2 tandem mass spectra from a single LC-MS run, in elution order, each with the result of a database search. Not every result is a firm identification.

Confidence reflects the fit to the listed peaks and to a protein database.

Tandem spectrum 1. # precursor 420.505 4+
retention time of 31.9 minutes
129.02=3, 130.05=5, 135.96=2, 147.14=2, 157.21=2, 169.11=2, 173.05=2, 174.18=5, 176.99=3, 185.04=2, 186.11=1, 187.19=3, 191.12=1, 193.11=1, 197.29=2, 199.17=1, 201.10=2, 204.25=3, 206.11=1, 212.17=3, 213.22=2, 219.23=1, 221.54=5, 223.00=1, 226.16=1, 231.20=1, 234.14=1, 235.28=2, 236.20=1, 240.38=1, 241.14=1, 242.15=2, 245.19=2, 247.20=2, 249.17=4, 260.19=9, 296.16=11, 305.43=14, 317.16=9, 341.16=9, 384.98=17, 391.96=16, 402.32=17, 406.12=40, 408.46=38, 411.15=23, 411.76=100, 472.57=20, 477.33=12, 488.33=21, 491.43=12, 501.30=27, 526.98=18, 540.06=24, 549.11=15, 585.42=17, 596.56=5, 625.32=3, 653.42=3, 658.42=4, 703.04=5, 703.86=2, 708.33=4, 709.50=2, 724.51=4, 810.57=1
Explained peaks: y1 +K = 147.14, y4 +NVK = 488.33, y6 +GL = 658.42, b4^2 = 249.17, b7^2 +IVT = 406.12, b10^2 +PNG = 540.06, b11^2 +L = 596.56, b12^2 +N = 653.42, b13^2 +V = 703.04, y1-17 = 130.05
ID: RKPDIVTPNGLNVKK
Confidence: probable, 95%
Mods: none; Backbone bonds with an ion: 8 of 14; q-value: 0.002; Neutral mass: 1677.991 Da

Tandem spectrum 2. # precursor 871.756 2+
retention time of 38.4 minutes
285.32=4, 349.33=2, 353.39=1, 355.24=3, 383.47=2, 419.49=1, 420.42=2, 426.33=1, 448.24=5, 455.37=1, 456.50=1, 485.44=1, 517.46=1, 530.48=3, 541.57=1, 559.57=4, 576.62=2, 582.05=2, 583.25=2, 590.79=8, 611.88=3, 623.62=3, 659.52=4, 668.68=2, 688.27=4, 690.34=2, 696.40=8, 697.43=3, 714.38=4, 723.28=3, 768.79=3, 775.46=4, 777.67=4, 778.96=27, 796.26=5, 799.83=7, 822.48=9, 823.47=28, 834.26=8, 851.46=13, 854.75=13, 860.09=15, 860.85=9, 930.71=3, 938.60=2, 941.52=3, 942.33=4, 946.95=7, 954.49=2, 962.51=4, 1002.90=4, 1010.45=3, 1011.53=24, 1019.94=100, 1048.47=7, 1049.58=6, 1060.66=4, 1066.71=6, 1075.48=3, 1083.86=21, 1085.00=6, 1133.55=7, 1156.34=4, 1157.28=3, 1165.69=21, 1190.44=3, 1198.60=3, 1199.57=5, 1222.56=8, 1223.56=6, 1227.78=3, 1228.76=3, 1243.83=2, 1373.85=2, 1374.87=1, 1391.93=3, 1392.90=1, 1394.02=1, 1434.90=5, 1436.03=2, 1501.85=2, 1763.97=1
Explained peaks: -
ID: no confident match
Neutral mass: 1741.497 Da

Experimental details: The runs appear to be MaxQuant result tables from an Orbitrap Elite acquisition labelled 'Sol', possibly a soluble fraction, numbered 2 to 6. Digest: trypsin. Expect fragment mass errors of up to 0.5 m/z.